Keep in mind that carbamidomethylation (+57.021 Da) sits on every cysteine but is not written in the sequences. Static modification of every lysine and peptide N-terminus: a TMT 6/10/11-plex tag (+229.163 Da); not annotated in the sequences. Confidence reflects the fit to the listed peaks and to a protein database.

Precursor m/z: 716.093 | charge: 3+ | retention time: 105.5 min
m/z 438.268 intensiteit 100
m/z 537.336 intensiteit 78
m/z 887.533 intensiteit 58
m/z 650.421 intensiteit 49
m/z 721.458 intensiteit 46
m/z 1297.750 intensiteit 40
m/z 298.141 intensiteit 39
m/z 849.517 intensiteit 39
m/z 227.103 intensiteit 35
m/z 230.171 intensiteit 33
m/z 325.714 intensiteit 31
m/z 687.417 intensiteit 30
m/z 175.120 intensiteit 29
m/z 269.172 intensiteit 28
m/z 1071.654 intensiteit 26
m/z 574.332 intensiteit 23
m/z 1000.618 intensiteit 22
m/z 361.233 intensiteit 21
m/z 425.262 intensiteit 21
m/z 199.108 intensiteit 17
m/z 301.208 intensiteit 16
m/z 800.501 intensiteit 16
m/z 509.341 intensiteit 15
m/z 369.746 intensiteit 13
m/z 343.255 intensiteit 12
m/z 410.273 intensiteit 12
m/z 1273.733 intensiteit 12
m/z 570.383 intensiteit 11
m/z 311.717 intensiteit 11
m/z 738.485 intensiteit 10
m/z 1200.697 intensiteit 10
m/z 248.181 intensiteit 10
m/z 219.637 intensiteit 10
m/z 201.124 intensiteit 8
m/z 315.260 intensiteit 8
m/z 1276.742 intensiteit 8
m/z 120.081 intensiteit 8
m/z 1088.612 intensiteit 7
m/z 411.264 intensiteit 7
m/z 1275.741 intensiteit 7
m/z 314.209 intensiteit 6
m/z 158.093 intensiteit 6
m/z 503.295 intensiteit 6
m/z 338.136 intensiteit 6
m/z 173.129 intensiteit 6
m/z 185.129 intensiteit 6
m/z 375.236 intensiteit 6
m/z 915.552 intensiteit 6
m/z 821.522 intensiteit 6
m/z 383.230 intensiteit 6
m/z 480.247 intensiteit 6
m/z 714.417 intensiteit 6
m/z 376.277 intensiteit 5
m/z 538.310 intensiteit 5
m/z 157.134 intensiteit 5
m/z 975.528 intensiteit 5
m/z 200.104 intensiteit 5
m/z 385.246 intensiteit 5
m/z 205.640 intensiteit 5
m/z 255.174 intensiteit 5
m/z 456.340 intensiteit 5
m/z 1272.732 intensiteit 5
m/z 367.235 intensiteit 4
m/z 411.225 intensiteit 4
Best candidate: AHVLAQPEAISIIAQSLR
Confidence: very high, 99%
Modifications: only the fixed ones | Theoretical neutral mass: 2145.2473 Da | Matched intensity: 83% | Backbone bonds with an ion: 16 of 17 | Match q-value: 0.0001 | From protein: Disheveled-associated activator of morphogenesis 2 (Daam2, Q80U19) | Taxon: Mus musculus | Measured neutral mass: 2145.257 Da | Order taken from the database: S16-L17
Identified fragments: 175.12 is y1 +R | 375.24 is y3 +SL | 503.30 is y4 +Q | 574.33 is y5 +A | 687.42 is y6 +I | 800.50 is y7 +I | 887.53 is y8 +S | 1000.62 is y9 +I | 1071.65 is y10 +A | 1200.70 is y11 +E | 1297.75 is y12 +P | 301.21 is b1 +A | 438.27 is b2 +H | 219.64 is b2 2+ | 537.34 is b3 +V | 269.17 is b3 2+ | 650.42 is b4 +L | 325.71 is b4 2+ | 721.46 is b5 +A | 361.23 is b5 2+ | 849.52 is b6 +Q | 425.26 is b6 2+ | 538.31 is b8 2+ +PE | 158.09 is y1-NH3 | 410.27 is a2 | 509.34 is a3 | 821.52 is a6 | 157.13 is LA-CO internal | 173.13 is IS-CO internal | 185.13 is LA internal | 199.11 is PE-CO internal | 200.10 is AQ internal | 201.12 is IS internal | 227.10 is PE internal | 298.14 is PEA internal | 314.21 is ISI internal | 385.25 is AISI internal | 411.23 is PEAI internal | 230.17 is intact tag

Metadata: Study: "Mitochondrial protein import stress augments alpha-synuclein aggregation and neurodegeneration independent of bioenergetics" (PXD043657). The sample was prepared from Mus musculus. The sample: material: spinal cord, Triton X-100 insoluble fraction; extract: 0.5% Triton X-100 insoluble fraction. For digestion, trypsin was used. Acquisition instrument: Orbitrap Fusion Lumos.